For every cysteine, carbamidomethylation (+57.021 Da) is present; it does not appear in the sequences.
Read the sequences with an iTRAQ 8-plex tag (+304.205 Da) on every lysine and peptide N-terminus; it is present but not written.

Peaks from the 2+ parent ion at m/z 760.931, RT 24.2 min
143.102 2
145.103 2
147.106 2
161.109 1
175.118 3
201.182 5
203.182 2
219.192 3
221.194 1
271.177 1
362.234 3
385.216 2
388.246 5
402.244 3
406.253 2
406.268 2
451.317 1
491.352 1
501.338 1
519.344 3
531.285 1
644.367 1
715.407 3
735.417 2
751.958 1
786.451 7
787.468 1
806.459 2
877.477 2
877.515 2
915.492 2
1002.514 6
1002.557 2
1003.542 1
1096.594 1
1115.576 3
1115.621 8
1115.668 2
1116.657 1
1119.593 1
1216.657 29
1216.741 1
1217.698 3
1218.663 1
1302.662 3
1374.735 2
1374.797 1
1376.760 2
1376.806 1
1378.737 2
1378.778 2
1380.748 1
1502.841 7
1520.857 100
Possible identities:
1. TLSEAALENLR [almost certain]
PTMs: only the fixed ones | Chemical formula: C58[13C]7H113N18[15N]O22 | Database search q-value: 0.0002 | Order not shown by the fragments: N9-L10
Ions assigned: 175.118 [y1] | 271.177 [y2-NH3] | 385.216 [y3-NH3] | 402.244 [y3] | 406.253 [b1] | 491.352 [a2] | 501.338 [b2-H2O] | 519.344 [b2] | 531.285 [y4] | 644.367 [y5] | 715.407 [y6] | 735.417 [b4] | 786.451 [y7] | 806.459 [b5] | 877.477 [b6] | 915.492 [y8] | 1002.514 [y9] | 1115.621 [y10] | 1520.857 [prec]

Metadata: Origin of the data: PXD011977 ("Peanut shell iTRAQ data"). The sample under study is from Arachis hypogaea. Sample conditions: run type: fraction series; material: shell; extract: high-pH reversed-phase peptide fraction; itraq channels: mixed treatment conditions. Proteolytic enzyme: trypsin. Instrument used: TripleTOF 5600.